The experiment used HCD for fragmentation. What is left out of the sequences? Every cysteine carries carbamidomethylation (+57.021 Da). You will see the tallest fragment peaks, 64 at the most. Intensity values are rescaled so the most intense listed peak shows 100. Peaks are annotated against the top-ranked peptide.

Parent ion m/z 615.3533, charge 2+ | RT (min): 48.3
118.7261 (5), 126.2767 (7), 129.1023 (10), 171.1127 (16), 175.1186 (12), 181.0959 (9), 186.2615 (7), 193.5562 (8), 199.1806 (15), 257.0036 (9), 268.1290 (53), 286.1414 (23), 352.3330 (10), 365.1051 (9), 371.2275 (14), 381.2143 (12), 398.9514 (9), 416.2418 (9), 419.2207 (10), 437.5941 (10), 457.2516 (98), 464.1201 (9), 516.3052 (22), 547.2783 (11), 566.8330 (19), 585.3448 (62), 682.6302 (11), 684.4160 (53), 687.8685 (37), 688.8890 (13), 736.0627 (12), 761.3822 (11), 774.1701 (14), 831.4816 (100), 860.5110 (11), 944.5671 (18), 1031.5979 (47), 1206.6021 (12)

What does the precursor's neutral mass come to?
Neutral mass: 1228.692 Da; formula: (m/z − 1.00728) × 2.

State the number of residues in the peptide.
A total of 11 residues.

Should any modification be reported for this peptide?
Modifications to report: none.

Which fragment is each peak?
831.4816 (y7), 457.2516 (y4), 585.3448 (y5), 684.4160 (y6), 268.1290 (b3-18), 1031.5979 (y9), 286.1414 (b3), 516.3052 (y9^2+), 566.8330 (y10^2+), 944.5671 (y8), 171.1127 (a2), 381.2143 (b4-18), 175.1186 (y1), 181.0959 (b2-18), 416.2418 (y7^2+)

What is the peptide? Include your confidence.
  PTSIFVKPQGR (confidence 99%)

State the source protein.
Trafficking protein particle complex subunit 11 (TRAPPC11, Q7Z392), residues 1113 to 1123.

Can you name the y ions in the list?
y1, y4, y5, y6, y7, y8, y9 and y10.